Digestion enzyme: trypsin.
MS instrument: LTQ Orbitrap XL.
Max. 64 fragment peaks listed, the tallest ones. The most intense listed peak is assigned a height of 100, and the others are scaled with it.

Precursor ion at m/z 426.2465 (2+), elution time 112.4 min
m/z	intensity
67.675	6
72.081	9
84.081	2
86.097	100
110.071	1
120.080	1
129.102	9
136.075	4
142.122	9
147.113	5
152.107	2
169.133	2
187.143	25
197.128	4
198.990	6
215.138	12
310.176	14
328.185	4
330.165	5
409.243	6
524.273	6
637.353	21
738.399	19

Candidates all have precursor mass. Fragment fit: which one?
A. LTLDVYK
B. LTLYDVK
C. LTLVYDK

(A)
Matched b and y ions by option: 7 for A, 5 for B and 5 for C.

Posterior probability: 0.99
Annotation:
147.113	y1
310.176	y2
409.243	y3
524.273	y4
637.353	y5
738.399	y6
215.138	b2
129.102	y1-H2O
197.128	b2-H2O
187.143	a2
328.185	internal LDV
330.165	internal TLD
72.081	V immonium
84.081	K-NH3 immonium
86.097	L/I immonium
136.075	Y immonium